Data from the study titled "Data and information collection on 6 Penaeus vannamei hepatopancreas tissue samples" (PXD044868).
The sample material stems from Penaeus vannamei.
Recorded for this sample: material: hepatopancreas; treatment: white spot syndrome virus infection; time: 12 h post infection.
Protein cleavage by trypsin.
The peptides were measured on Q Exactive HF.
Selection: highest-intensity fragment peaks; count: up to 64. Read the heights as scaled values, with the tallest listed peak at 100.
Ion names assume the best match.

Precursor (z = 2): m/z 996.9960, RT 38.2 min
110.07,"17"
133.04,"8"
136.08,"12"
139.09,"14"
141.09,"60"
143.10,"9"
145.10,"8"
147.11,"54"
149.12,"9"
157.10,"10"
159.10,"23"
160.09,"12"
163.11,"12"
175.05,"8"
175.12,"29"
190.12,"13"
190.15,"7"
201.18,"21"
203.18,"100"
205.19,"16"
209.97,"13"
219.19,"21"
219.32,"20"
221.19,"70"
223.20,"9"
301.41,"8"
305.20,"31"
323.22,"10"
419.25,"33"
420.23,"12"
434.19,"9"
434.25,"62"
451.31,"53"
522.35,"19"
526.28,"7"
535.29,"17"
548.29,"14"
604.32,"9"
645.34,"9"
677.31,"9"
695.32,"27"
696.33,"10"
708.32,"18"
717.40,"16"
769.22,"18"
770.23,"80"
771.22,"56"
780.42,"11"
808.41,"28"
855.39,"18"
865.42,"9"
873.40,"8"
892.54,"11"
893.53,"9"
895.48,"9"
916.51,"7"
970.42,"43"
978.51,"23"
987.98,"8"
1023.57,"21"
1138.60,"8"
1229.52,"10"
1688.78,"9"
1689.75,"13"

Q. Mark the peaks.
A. y(1) +K[+304.2054] = 451.31, y(2) +A = 522.35, y(6) = 892.54, y(7) +M = 1023.57, y(8) +N[+0.9840] = 1138.60, b(1) +[+304.2054]-N = 419.25, b(2) +E = 548.29, b(3) +C[+57.0215] = 708.32, b(4) +F = 855.39, b(5) +N[+0.9840] = 970.42, b(8) +MGA = 1229.52, precursor-H2O++ = 987.98, immonium C(cam) = 133.04

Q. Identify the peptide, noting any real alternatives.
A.
  [+304.2054]-NEC[+57.0215]FN[+0.9840]MGAELAK[+304.2054], probability 0.99